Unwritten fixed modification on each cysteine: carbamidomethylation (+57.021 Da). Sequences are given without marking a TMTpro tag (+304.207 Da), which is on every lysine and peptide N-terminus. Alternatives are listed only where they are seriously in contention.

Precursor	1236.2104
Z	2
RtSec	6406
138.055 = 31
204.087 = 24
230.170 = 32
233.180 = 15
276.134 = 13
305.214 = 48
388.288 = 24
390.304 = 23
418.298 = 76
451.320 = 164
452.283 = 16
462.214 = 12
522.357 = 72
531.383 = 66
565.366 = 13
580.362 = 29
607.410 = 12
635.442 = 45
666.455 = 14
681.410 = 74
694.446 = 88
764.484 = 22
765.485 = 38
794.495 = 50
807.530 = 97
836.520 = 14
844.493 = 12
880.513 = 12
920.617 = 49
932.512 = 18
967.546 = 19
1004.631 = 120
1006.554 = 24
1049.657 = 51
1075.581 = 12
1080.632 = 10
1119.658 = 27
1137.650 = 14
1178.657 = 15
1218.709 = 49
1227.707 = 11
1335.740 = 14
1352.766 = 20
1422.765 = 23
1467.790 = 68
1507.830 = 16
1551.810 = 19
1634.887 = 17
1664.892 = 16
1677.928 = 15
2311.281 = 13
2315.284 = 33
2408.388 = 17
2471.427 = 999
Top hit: LLYLLESTDDPIITEK [0.99]
Modifications: only the fixed ones
Calculated mass: 2470.4068 Da
Precursor error: -0.2 ppm
Explained intensity: 76%
Bonds covered: 13 of 15
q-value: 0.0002
Order not fixed by the main ion series: T8-D9, P11-I12
Fragment annotation: prec at 2471.427; y1 at 451.320; y6 at 1004.631; b4 at 807.530; b3 at 694.446; b1 at 418.298; y3 at 681.410; b10 at 1467.790; b2 at 531.383; b6 at 1049.657; y4 at 794.495; b5 at 920.617; whole tag at 305.214; y2 at 580.362; y7 at 1119.658; y10 at 1422.765; a1 at 390.304; b9 at 1352.766; y11 at 1551.810; y12 at 1664.892; b12 at 1677.928; a3 at 666.455; y9 at 1335.740; prec-NH3++ at 1227.707

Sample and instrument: The sample under study is from Rattus norvegicus. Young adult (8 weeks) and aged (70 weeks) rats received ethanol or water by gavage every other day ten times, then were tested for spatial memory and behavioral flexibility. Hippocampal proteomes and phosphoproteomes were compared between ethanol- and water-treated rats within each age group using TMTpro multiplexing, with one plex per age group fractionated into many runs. Proteins were proteolysed with trypsin. Acquisition instrument: Q Exactive HF.